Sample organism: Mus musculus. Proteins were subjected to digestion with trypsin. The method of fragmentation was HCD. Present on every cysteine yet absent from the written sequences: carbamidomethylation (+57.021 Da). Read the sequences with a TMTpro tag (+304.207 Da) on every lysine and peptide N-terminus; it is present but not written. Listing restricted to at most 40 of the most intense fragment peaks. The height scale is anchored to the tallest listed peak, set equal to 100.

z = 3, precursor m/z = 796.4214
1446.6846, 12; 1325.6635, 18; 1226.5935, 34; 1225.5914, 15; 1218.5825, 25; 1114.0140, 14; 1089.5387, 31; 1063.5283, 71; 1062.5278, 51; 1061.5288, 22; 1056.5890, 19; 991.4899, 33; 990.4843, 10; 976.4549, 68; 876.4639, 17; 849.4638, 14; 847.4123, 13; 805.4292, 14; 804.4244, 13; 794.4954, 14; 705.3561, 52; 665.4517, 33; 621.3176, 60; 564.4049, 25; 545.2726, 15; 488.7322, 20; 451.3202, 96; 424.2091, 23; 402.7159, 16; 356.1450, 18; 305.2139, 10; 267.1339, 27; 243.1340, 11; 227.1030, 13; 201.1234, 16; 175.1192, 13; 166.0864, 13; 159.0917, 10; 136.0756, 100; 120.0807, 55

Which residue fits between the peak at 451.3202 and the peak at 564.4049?
The step is 113.0847; leucine or isoleucine (L/I) has residue mass 113.0841 and matches it.

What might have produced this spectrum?
DSNPEEIEIDFETLK
P(correct): 0.99

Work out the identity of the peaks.
120.0807 imm F; 305.2139 cleaved tag; 356.1450 internal-PEE; 451.3202 y1; 564.4049 y2; 621.3176 b3; 665.4517 y3; 794.4954 y4; 847.4123 b5; 976.4549 b6; 1056.5890 y6; 1089.5387 b7; 1218.5825 b8; 1446.6846 b10

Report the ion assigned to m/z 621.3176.
The peak at m/z 621.3176 belongs to b3, i.e. the first 3 residues (DSN), charge 1+.